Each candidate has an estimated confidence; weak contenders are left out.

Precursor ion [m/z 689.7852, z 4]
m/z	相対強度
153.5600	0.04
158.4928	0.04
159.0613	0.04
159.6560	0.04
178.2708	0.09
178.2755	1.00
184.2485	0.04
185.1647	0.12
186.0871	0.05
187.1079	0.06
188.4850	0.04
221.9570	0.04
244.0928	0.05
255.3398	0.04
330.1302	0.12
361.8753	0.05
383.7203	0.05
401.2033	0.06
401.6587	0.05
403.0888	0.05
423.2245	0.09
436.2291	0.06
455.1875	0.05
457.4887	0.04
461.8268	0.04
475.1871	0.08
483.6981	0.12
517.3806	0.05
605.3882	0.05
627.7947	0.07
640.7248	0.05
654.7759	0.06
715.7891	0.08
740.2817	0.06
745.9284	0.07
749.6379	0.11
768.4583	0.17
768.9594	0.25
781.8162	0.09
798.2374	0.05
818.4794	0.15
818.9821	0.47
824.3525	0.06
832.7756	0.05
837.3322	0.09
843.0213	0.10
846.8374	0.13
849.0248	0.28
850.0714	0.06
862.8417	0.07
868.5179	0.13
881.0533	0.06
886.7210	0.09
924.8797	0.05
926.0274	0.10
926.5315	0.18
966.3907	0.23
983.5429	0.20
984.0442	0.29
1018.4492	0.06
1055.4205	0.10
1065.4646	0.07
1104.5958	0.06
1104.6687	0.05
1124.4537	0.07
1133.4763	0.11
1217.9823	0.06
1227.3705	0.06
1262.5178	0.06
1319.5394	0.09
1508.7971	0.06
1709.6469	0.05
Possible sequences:
1. PEEHSNSGAGVENEGEDDEDHVFEK 90%
Elemental formula: C112H162N32O50; Monoisotopic mass: 2755.1118 Da; Precursor mass error: -0.0 ppm; Share of listed intensity explained: 16%; Backbone bonds with an ion: 10 of 24; Source protein: DNA replication licensing factor MCM3 (MCM3, P24279); Organism: Saccharomyces cerevisiae; Neutral mass: 2755.112 Da; Residues the ladder does not order: P1-A9, D18-V22, F23-K25
Interpreted peaks: 423.2245: y3 | 455.1875: b9++ | 483.6981: b10++ | 654.7759: b13++ | 715.7891: y12-H2O++ | 781.8162: y13++ | 837.3322: y14-H2O++ | 966.3907: b10 | 1018.4492: y8 | 1065.4646: b11 | 1133.4763: y9 | 1262.5178: y10 | 1319.5394: y11

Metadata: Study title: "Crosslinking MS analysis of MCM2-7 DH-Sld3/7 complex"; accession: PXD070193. Sample organism: Saccharomyces cerevisiae. Protein cleavage by trypsin. Data were collected on Orbitrap Fusion Lumos.